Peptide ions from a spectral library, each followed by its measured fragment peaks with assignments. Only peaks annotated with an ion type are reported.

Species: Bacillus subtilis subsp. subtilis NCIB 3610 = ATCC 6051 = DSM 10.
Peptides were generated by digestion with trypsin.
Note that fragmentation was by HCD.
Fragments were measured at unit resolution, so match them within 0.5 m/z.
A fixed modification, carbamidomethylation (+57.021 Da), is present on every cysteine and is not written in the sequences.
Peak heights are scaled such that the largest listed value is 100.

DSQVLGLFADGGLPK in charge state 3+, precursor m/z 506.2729
[203.12,9] (b2)
[226.16,20] (y2-18)
[244.19,100] (y2)
[313.10,16] (b3-18)
[331.10,20] (b3)
[357.20,11] (y3)
[402.97,18] (y8^2)
[414.13,12] (y4)
[430.08,17] (b4)
[471.22,50] (y5)
[472.14,11] (y5 13C)
[488.17,13] (y10^2)
[582.19,12] (b6-18)
[583.22,14] (b6-17)
[586.25,64] (y6)
[587.26,15] (y6 13C)
[600.21,27] (b6)
[601.20,9] (b6 13C)
[657.20,75] (y7)
[658.19,23] (y7 13C)
[713.25,19] (b7)
[714.23,8] (b7 13C)
[804.26,37] (y8)
[805.30,16] (y8 13C)
[974.47,11] (y10)
ID confidence: 99%

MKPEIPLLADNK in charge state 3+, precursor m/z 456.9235
[243.16,10] (y2-18 or b2-17)
[244.09,21] (y2-17 or b4^2)
[260.17,14] (b2)
[261.17,69] (y2)
[300.19,10] (b5^2)
[348.84,29] (b6^2)
[357.14,14] (b3)
[376.16,25] (y3)
[385.89,60] (y7^2)
[429.13,10] (y4-18)
[447.23,75] (y4)
[448.19,16] (y4 13C)
[468.22,15] (b4-18)
[560.24,100] (y5)
[561.22,23] (y5 13C)
[599.29,22] (b5)
[673.35,36] (y6)
[674.39,11] (y6 13C)
[770.30,37] (y7)
[771.35,12] (y7 13C)
[809.38,20] (b7)
[810.36,12] (b7 13C)
ID confidence: 99%

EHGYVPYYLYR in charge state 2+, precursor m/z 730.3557
[249.12,57] (b2-18)
[267.09,68] (b2)
[306.14,40] (b3-18)
[324.06,49] (b3)
[459.12,22] (a4)
[469.06,35] (b4-18)
[487.13,19] (b4)
[586.12,29] (b5)
[874.41,89] (y6)
[875.44,43] (y6 13C)
[973.32,27] (y7)
[1193.42,100] (y9)
[1194.50,53] (y9 13C)
ID confidence: 99%

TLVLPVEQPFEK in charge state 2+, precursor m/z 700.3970
[215.13,100] (b2)
[258.15,6] (y2-18)
[276.22,4] (y2)
[296.21,4] (b3-18)
[314.27,80] (b3)
[427.22,8] (b4)
[487.70,44] (y8^2)
[520.25,41] (y4)
[544.20,11] (y9^2)
[630.22,5] (y5-18)
[631.23,10] (y5-17)
[648.24,5] (y5)
[777.29,8] (y6)
[876.31,5] (y7)
[956.35,4] (y8-17)
[973.35,43] (y8)
[1086.47,6] (y9)
[1185.61,5] (y10)
ID confidence: 99%